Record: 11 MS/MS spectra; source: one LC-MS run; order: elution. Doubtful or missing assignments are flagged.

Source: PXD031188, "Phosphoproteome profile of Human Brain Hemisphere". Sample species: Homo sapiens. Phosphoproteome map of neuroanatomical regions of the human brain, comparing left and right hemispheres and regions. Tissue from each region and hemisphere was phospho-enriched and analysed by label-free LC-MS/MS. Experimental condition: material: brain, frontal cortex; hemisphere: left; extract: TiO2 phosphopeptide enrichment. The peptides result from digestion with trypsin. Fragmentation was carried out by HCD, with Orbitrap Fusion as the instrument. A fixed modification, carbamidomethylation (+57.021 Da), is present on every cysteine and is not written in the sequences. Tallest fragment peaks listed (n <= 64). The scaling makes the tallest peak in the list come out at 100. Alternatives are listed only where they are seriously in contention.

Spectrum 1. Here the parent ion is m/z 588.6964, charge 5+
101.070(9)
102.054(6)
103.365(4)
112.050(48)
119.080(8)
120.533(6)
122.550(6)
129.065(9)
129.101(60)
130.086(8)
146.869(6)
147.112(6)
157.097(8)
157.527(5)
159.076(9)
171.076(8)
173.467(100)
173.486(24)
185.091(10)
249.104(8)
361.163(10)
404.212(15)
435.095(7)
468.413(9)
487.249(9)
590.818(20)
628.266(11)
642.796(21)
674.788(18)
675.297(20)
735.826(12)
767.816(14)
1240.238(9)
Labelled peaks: immonium E (102.054); a2 (129.101); y1-NH3 (130.086); y1 (147.112); b2 (157.097); b10 2+ (674.788); b5 (675.297); b12 2+ (767.816)
Candidate peptides:
* VGKFY[Phospho]ELYHMDALIGVSELGLVFMK | low, 50%
* VGKFYELY[Phospho]HMDALIGVSELGLVFMK | very low, 10%
* other | low, 40%

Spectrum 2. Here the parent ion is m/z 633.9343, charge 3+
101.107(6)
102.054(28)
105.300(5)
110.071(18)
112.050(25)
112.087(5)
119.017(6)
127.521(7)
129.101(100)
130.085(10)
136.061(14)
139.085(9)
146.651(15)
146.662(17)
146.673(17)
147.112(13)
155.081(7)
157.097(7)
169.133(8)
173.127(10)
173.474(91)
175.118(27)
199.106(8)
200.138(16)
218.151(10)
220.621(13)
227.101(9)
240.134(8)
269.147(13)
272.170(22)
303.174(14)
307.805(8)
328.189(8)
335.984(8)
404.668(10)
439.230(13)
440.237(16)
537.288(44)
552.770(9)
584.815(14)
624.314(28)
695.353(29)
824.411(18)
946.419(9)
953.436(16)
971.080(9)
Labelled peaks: immonium E (102.054); immonium H (110.071); immonium R-NH3 (112.087); a2 (173.127); y1 (175.118); y3 2+ (220.621); y4 2+ (269.147); y2 (303.174); y3 (440.237); y4 (537.288); y5 (624.314); y6 (695.353); y8 (953.436)
Candidate peptides:
* LSEHSS[Phospho]PEEEASPHQR | low, 55%
* LSEHS[Phospho]SPEEEASPHQR | very low, 20%
* LS[Phospho]EHSSPEEEASPHQR | very low, 20%

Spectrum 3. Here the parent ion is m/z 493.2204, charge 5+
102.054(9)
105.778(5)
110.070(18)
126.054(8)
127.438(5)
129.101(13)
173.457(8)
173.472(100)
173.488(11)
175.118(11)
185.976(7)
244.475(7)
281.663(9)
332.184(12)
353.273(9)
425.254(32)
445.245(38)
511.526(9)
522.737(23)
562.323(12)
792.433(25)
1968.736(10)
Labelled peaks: a1 (102.054); immonium H (110.070); y1 (175.118); y4 2+ (281.663); y5 2+ (332.184); y3 (425.254); b8 2+ (522.737); y4 (562.323)
Candidate peptides:
* ERREEQTDTSDGES[Phospho]VTHHIR | very low, 35%
* ERREEQTDTS[Phospho]DGESVTHHIR | very low, 35%
* ERREEQTDT[Phospho]SDGESVTHHIR | very low, 15%
* other | very low, 15%

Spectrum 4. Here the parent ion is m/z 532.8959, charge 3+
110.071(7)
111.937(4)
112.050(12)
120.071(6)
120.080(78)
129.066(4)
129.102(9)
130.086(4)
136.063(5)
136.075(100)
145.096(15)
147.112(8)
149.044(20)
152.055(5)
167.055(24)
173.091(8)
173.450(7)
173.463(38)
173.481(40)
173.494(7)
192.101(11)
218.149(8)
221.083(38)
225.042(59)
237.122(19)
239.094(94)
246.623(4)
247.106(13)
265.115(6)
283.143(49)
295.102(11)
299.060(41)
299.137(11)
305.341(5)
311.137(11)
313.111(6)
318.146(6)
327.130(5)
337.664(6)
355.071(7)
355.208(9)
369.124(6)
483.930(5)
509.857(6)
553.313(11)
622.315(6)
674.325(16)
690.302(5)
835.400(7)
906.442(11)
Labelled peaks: immonium H (110.071); immonium F (120.080); y1-H2O (129.102); y1-NH3 (130.086); immonium Y (136.075); y1 (147.112); y2 (218.149); a2 (283.143); b2 (311.137); y3 (355.208); y5 (553.313)
Candidate peptides:
* FYYTAGSSS[Phospho]PTHAK | very low, 35%
* FYY[Phospho]TAGSSSPTHAK | very low, 15%
* FYYTAGS[Phospho]SSPTHAK | very low, 15%
* FYYTAGSS[Phospho]SPTHAK | very low, 10%
* other | very low, 25%

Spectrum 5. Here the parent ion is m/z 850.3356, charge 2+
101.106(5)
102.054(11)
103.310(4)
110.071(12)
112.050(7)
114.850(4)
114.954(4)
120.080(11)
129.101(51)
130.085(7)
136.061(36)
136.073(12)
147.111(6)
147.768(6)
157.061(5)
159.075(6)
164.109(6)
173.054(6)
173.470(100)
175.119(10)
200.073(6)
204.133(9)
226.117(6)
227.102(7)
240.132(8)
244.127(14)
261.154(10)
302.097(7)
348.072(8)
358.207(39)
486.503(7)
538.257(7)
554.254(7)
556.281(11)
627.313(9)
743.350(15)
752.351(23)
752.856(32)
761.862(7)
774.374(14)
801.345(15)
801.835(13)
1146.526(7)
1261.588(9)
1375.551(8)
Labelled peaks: a1 (101.106); immonium E (102.054); immonium F (120.080); y1-H2O (129.101); y1-NH3 (130.085); y1 (147.111); y2 (204.133); b2-H2O (226.117); b2-NH3 (227.102); b2 (244.127); y3 (261.154); y4 (358.207); y7-H3PO4 (627.313); y8-H3PO4 (774.374); precursor-H3PO4 2+ (801.345)
Candidate peptides:
* KDSGSSS[Phospho]VFAES[Phospho]PGGK | very low, 25%
* KDSGS[Phospho]SSVFAES[Phospho]PGGK | very low, 25%
* KDSGSS[Phospho]SVFAES[Phospho]PGGK | very low, 25%
* KDS[Phospho]GSSSVFAES[Phospho]PGGK | very low, 20%

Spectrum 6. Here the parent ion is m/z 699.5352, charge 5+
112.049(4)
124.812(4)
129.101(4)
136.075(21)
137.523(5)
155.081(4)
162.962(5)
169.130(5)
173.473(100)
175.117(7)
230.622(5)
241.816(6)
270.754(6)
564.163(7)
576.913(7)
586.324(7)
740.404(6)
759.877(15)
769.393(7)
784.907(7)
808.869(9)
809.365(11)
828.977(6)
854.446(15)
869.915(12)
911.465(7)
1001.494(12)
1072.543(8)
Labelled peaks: immonium Y (136.075); y1 (175.117); y5 (586.324); y7 (740.404); y17 2+ (784.907); b15-H2O 2+ (808.869); b15-NH3 2+ (809.365); y9 (854.446); y10 (1001.494); y11 (1072.543)
Candidate peptides:
* EPS[Phospho]PTHRGPRPGGLDYGAGDGPGLAFGGPGPAKDR | low, 50%
* EPSPT[Phospho]HRGPRPGGLDYGAGDGPGLAFGGPGPAKDR | very low, 5%
* other | low, 45%

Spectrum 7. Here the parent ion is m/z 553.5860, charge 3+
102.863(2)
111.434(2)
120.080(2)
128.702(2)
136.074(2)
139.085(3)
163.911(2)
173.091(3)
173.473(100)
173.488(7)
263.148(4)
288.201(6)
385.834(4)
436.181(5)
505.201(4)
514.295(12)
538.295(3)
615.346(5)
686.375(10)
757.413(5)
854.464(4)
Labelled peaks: y2 (288.201); y4 (514.295); y5 (615.346); y6 (686.375); y7 (757.413); y8 (854.464)
Candidate peptides:
* SPS[Phospho]PPDGSPAATPEIR | very low, 30%
* SPSPPDGS[Phospho]PAATPEIR | very low, 30%
* S[Phospho]PSPPDGSPAATPEIR | very low, 30%

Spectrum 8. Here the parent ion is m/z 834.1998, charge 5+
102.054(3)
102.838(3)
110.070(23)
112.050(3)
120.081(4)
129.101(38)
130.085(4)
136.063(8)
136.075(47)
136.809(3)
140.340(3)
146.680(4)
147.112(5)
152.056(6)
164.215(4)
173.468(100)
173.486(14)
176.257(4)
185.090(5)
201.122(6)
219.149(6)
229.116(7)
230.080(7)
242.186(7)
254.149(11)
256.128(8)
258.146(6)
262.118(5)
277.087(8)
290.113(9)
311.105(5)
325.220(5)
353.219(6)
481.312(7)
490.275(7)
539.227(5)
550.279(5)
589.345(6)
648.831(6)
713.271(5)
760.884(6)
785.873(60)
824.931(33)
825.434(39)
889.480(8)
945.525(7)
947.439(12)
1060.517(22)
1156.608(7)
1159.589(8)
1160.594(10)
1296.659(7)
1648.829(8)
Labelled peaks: immonium E (102.054); immonium H (110.070); y1-H2O (129.101); y1-NH3 (130.085); immonium Y (136.075); y1 (147.112); int(PGV) (254.149); y2-H2O (258.146); b3-H3PO4 (290.113); int(PGVV) (353.219); int(PGVVH) (490.275); int(PGVVHV) (589.345); y11 2+ (648.831); y15 2+ (824.931); y15 2+ isotope (825.434); y17 2+ (945.525); y8 (947.439); y9 (1060.517); y10 (1159.589); y10 isotope (1160.594); y11 (1296.659)
Candidate peptides:
* GS[Phospho]YM[Oxidation]EVEDNRSQVETDDLILKPGVVHVIDVDRGEEK | very low, 25%
* GSYM[Oxidation]EVEDNRS[Phospho]QVETDDLILKPGVVHVIDVDRGEEK | very low, 20%
* GSYM[Oxidation]EVEDNRSQVET[Phospho]DDLILKPGVVHVIDVDRGEEK | very low, 10%
* other | low, 45%

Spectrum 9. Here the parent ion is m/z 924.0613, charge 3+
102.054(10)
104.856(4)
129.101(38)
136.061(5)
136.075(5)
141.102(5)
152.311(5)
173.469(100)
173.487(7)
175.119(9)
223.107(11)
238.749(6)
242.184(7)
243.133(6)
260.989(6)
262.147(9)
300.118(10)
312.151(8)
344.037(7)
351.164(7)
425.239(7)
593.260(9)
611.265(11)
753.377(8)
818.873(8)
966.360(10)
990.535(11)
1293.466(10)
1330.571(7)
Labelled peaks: immonium E (102.054); y1 (175.119); b2 (242.184); y2 (262.147); y5 (593.260); b7 (753.377); y8 (966.360); y11-H3PO4 (1293.466)
Candidate peptides:
* KLPSDPDVLEGEVT[Phospho]DEDEEAEMSR | medium, 70%
* KLPS[Phospho]DPDVLEGEVTDEDEEAEMSR | very low, 10%
* KLPSDPDVLEGEVTDEDEEAEMS[Phospho]R | very low, 10%

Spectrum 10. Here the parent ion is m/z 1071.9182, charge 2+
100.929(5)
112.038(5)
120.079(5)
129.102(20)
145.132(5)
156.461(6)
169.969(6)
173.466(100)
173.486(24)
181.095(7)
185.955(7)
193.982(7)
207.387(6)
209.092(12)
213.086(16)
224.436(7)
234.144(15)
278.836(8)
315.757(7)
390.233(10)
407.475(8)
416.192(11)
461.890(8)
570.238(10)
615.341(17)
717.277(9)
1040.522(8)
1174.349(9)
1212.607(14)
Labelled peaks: b1 (112.038); y1-H2O (129.102); a2 (181.095); b2 (209.092); y2 (234.144); y4 (390.233); y6 (615.341); y11-H3PO4 (1040.522); y13-H3PO4 (1212.607)
Candidate peptides:
* [Gln->pyro-Glu]-QPSS[Phospho]PSGEGDGGELS[Phospho]PQGVSK | low, 55%
* [Gln->pyro-Glu]-QPS[Phospho]SPSGEGDGGELS[Phospho]PQGVSK | very low, 20%
* [Gln->pyro-Glu]-QPSSPS[Phospho]GEGDGGELS[Phospho]PQGVSK | very low, 10%
* other | very low, 15%

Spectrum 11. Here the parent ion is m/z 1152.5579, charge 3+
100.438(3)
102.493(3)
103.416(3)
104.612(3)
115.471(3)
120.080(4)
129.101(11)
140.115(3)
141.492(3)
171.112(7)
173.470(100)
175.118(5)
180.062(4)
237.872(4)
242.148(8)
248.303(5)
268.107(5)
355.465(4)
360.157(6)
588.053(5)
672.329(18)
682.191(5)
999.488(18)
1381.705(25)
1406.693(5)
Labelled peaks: immonium F (120.080); b2 (171.112); y1 (175.118); b3 (242.148); int(PFD) (360.157); y6 (672.329); y9 (999.488); y13 (1381.705)
Candidate peptides:
* VAAEPFDTS[Phospho]SGS[Phospho]VQLIAIKPTALPMVPPTSDR | very low, 15%
* VAAEPFDTS[Phospho]S[Phospho]GSVQLIAIKPTALPMVPPTSDR | very low, 15%
* VAAEPFDTSS[Phospho]GS[Phospho]VQLIAIKPTALPMVPPTSDR | very low, 10%
* VAAEPFDT[Phospho]SSGS[Phospho]VQLIAIKPTALPMVPPTSDR | very low, 5%
* other | low, 55%